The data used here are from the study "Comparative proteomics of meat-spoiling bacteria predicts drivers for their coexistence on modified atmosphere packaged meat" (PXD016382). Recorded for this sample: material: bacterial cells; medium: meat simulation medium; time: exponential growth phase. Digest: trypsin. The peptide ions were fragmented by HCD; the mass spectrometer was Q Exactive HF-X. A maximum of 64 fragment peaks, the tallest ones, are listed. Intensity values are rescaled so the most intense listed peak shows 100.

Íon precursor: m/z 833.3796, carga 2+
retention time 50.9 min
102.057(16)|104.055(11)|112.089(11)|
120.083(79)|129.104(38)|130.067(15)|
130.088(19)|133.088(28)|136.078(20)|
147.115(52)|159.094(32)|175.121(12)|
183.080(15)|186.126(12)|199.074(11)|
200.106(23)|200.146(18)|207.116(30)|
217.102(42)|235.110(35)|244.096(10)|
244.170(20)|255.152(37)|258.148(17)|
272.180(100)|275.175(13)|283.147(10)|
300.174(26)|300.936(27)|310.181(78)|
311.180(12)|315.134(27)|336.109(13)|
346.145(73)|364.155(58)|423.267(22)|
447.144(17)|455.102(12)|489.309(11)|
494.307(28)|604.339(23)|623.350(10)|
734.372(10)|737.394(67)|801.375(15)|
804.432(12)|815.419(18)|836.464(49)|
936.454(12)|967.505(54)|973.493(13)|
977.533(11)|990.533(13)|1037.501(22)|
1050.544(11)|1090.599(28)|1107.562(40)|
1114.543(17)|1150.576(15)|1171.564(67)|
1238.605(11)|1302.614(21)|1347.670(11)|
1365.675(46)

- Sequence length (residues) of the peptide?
  The peptide is 14 residues long.

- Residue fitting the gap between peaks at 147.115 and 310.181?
  The separation is 163.066, consistent with tyrosine (Y) at residue mass 163.063.

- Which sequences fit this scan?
  FSEMGM[Oxidation]MVNEAIYK [95%]

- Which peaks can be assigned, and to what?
  102.057 (immonium E); 104.055 (immonium M); 120.083 (immonium F); 129.104 (y1-H2O); 130.088 (y1-NH3); 136.078 (immonium Y); 147.115 (y1); 207.116 (a2); 217.102 (b2-H2O); 235.110 (b2); 244.096 (internal NE); 310.181 (y2); 315.134 (internal NEA); 336.109 (internal MGM[Oxidation]); 346.145 (b3-H2O); 364.155 (b3); 423.267 (y3); 494.307 (y4); 623.350 (y5); 737.394 (y6); 836.464 (y7); 967.505 (y8); 1050.544 (y9-CH4SO); 1107.562 (y10-CH4SO); 1114.543 (y9); 1171.564 (y10); 1238.605 (y11-CH4SO); 1302.614 (y11)

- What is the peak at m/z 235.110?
  m/z 235.110 = b2; the first 2 residues (FS), charge 1+.

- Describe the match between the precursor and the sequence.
  Theory gives m/z 833.3697; the error is then +11.9 ppm.

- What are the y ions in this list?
  y1, y2, y3, y4, y5, y6, y7, y8, y9, y10 and y11.